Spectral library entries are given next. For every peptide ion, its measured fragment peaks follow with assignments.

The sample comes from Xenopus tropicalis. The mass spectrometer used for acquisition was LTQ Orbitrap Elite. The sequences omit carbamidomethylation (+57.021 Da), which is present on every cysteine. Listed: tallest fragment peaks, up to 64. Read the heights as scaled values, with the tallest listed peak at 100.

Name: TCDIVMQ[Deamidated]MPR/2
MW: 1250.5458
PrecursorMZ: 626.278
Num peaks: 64
97.413 3
101.071 6
102.055 3
110.053 3
110.072 13
119.082 72
120.081 29
129.102 19
130.087 3
133.043 6 imm C(cam)
136.075 12
145.097 10
147.113 7
157.133 10
158.092 3 y1-NH3
159.112 16
171.076 5
173.128 6
175.119 13 y1
201.086 2
201.123 9
210.022 2
219.149 10
227.047 14
228.135 2
234.090 12 a2
247.144 6
255.145 22 y2-NH3
261.091 3 internal-MQ[Deamidated]
262.085 42 b2
268.093 5
272.171 19 y2
276.064 21 internal-CD
286.103 27
328.133 6
328.188 2 internal-DIV
329.185 2
359.101 3 b3-H2O
360.157 5 internal-VMQ[Deamidated]
361.153 6
377.112 80 b3
386.185 5 y3-NH3
389.147 12 internal-CDI
403.211 29 y3
462.201 12 a4
490.194 11 b4
532.257 17 y4
588.264 3
615.294 2
663.294 74 y5
663.403 3
672.313 3
680.335 5
681.337 8
762.362 100 y6
875.446 36 y7
932.520 3
933.523 3
957.504 2
990.473 84 y8
1003.557 7
1004.547 2
1064.492 7
1166.576 3
Match probability: 99%

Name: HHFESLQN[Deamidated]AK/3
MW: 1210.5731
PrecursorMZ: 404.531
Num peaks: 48
84.045 44 imm E-H2O
84.081 63 imm K-NH3
86.097 100 imm L/I
87.056 23
88.040 7
101.071 22 imm Q
101.107 4 imm K
102.055 32 imm E
110.071 38 imm H
120.081 62 imm F
129.018 4
129.102 75 y1-H2O
130.086 38 y1-NH3
131.117 4
147.113 66 y1
157.014 5
173.128 16
181.060 5
185.080 5
186.084 5
200.139 7 y2-H2O
201.123 5 y2-NH3
218.150 74 y2
230.420 4
247.130 7 a2
258.098 20
262.125 8
275.125 80 b2
275.207 5
294.145 5
310.633 7 b5-H2O^2
315.128 5 internal-QN[Deamidated]A
319.638 17 b5^2
329.218 8
333.176 26 y3
353.678 17
395.696 4 y7^2
419.449 4
422.192 9 b3
443.223 20 y4-H2O
444.212 26 y4-NH3
445.210 4 y4-NH3 iso1
461.240 5 y4
536.029 5
551.238 7 b4
620.255 32 b5-H2O
638.262 24 b5
707.359 5
Match probability: 99%

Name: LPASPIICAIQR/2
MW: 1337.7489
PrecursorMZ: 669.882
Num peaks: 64
101.071 2 imm Q
120.081 7
126.055 3
129.102 3
130.086 2
136.075 2
141.102 10 internal-PA-CO
147.113 3
149.044 2
157.133 3 internal-AI-CO
169.097 23 internal-PA
175.119 10 y1
183.149 28 a2
185.092 3 internal-SP
185.128 3 internal-AI
200.139 3
211.144 31 b2
215.139 2
228.134 4
233.165 2
238.118 7 internal-PAS-H2O
251.102 3
256.129 33 internal-PAS
258.144 3
264.171 5 b3-H2O
280.165 6 internal-SPI-H2O
282.181 12 b3
298.175 5 internal-SPI
299.171 9
303.177 3 y2
319.172 2
323.208 2
324.191 3
324.229 4 internal-PII
341.218 10 a4
351.203 8 b4-H2O
353.220 4
355.070 2
357.069 2
359.028 9
361.026 12
369.213 16 b4
412.257 3
416.264 3 y3
466.267 4 b5
468.247 3
485.272 8
485.778 13 y8^2
487.299 7 y4
520.289 7 y9-H2O^2
529.295 5 y9^2
550.282 3
579.350 3 b6
604.333 3 y11-H2O^2
613.340 10 y11^2
647.328 28 y5
760.413 35 y6
873.498 12 y7
948.455 2
970.549 100 y8
1039.567 2 y9-H2O
1057.582 36 y9
1128.619 41 y10
1225.672 7 y11
Match probability: 99%

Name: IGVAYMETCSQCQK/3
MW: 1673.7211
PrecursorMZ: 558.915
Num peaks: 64
116.016 11
119.081 12
120.081 41
129.102 40 y1-H2O
130.086 16 y1-NH3
133.043 48 imm C(cam)
136.075 50 imm Y
143.118 21 a2
147.112 25 y1
157.097 20 internal-GV
171.112 33 b2
185.091 6
207.112 22 internal-AY-CO
213.087 9
216.097 9 internal-SQ
217.097 6
219.113 17
225.160 9
228.134 41 internal-GVA
235.108 27 internal-AY
244.165 34
245.091 10
258.144 20 y2-NH3
261.090 17 internal-ME
262.090 7 internal-TC
262.118 21
267.115 23 internal-YM-CO
270.181 24 b3
275.171 13 y2
289.096 28 internal-QC
289.154 16
295.110 13 internal-YM
309.156 10
313.223 6 a4
341.218 18 b4
344.127 6
363.202 16
366.149 9 internal-AYM
376.128 14 internal-CSQ
391.197 20 internal-GVAY
405.213 14
418.178 11 y3-NH3
435.202 56 y3
459.262 11
470.261 42
476.284 18 a5
504.282 14 b5
522.239 13
545.251 11 y4-H2O
546.233 26 y4-NH3
563.261 24 y4
633.271 13 y5-NH3
635.322 12 b6
650.292 100 y5
652.287 6
684.392 6
785.444 13
793.294 11 y6-NH3
810.322 64 y6
856.477 19
911.368 48 y7
1022.401 26 y8-H2O
1040.407 23 y8
1153.444 10 y9-H2O
Match probability: 99%

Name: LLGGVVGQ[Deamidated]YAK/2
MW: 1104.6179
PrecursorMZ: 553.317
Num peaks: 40
84.081 1 imm K-NH3
86.097 100 imm L/I
97.421 3
129.102 4 y1-H2O
130.086 2 y1-NH3
136.075 4 imm Y
143.118 1 internal-LG-CO
147.113 4 y1
171.113 1 internal-LG
199.180 69 a2
214.119 7 internal-GGV
218.150 4 y2
227.175 16 b2
228.134 4 internal-LGG
242.147 1
286.139 2 internal-VGQ[Deamidated]
299.207 4
313.189 2 internal-GGVV
313.221 1 a4
327.202 6 internal-LGGV
341.219 1 b4
342.217 1
350.133 2 internal-GQ[Deamidated]Y
381.212 13 y3
412.290 2
471.256 2
499.251 2
510.254 2 y4
563.243 1
567.278 14 y5
634.310 2
662.307 1
666.346 21 y6
733.343 1
765.404 4
822.433 8 y8
879.455 54 y9
880.296 1
992.540 7 y10
993.527 2 y10 iso1
Match probability: 99%